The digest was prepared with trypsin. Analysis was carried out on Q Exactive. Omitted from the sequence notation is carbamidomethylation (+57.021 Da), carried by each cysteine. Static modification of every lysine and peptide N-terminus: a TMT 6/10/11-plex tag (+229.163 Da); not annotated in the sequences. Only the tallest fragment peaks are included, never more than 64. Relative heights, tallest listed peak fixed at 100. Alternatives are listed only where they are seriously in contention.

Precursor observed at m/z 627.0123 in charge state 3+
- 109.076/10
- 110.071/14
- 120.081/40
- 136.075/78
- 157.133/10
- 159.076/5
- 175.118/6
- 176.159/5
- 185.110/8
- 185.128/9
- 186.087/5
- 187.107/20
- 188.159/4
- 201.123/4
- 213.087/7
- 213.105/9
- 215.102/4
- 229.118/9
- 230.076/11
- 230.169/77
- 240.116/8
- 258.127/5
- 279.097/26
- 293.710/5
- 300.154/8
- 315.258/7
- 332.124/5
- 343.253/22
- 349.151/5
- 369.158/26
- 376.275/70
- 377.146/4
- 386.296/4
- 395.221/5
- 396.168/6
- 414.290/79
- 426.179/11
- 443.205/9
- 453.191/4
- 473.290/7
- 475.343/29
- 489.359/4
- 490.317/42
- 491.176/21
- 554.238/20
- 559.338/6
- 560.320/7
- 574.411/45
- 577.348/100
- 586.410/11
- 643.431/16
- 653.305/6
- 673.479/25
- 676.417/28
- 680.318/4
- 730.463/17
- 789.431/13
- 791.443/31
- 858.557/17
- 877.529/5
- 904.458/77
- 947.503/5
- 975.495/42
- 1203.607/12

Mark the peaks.
* 376.28 = y(1)
* 490.32 = y(2)
* 577.35 = y(3)
* 676.42 = y(4)
* 791.44 = y(5)
* 343.25 = b(1)
* 414.29 = b(2)
* 789.43 = b(5)
* 904.46 = b(6)
* 975.50 = b(7)
* 1203.61 = b(9)
* 473.29 = y(2)-NH3
* 559.34 = y(3)-H2O
* 560.32 = y(3)-NH3
* 315.26 = a(1)
* 386.30 = a(2)
* 947.50 = a(7)
* 157.13 = internal AL-CO
* 185.13 = internal AL
* 187.11 = internal VS
* 201.12 = internal LD-CO
* 213.09 = internal PD
* 215.10 = internal DV
* 229.12 = internal LD
* 279.10 = internal DY
* 300.15 = internal DAL
* 491.18 = internal PDYD
* 136.08 = imm. Y
* 230.17 = cleaved tag

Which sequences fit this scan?
LAPDYDALDVSNK, 99%

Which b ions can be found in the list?
b1, b2, b5, b6, b7 and b9.

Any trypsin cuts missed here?
No, none.

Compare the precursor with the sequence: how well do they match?
The theoretical value, m/z 627.0120, yields a relative error of +0.5 ppm.

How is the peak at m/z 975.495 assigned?
m/z 975.495 is assigned as b(7), that is, the first 7 residues (LAPDYDA), charge 1+.